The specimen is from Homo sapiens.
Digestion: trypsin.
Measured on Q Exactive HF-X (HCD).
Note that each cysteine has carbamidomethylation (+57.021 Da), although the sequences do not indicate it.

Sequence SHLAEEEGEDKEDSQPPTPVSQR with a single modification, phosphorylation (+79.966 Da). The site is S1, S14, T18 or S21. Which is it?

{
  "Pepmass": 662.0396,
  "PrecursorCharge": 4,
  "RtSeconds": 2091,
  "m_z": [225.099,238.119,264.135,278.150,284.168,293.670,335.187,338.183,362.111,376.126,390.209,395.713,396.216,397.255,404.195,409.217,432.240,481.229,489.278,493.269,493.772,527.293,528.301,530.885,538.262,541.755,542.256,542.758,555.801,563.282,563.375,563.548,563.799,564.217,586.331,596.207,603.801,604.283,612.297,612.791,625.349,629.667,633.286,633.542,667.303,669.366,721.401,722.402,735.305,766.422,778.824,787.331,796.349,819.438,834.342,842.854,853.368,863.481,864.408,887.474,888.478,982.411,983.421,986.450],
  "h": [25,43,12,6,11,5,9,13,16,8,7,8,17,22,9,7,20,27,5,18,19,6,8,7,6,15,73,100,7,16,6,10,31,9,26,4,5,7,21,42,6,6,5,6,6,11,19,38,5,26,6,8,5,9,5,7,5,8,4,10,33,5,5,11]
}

With the modification at T18, the peptide reads SHLAEEEGEDKEDSQPPT(+79.97)PVSQR. Placement on T18 fits y5²⁺ at 293.670, y3 at 390.209 and y5 at 586.331; placement on S21 does not. y8²⁺ at 481.229, b14²⁺ at 778.824 and b15²⁺ at 842.854: consistent with T18, not with S14. The assignment to T18 agrees with b2 at 225.099, b3 at 338.183 and y8²⁺ at 481.229, while the assignment to S1 does not.

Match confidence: 99%
Interpreted peaks:
225.10 b2
293.67 y5²⁺
335.19 y6-H3PO4²⁺
338.18 b3
376.13 int PPT(+79.97)
390.21 y3
409.22 b4
432.24 y8-H3PO4²⁺
481.23 y8²⁺
489.28 y4
538.26 b5
586.33 y5
667.30 b6
669.37 y6-H3PO4
735.31 b13²⁺
766.42 y7-H3PO4
778.82 b14²⁺
796.35 b7
834.34 b15-NH3²⁺
842.85 b15²⁺
853.37 b8
863.48 y8-H3PO4
864.41 y7
982.41 b9
983.42 b9 isotope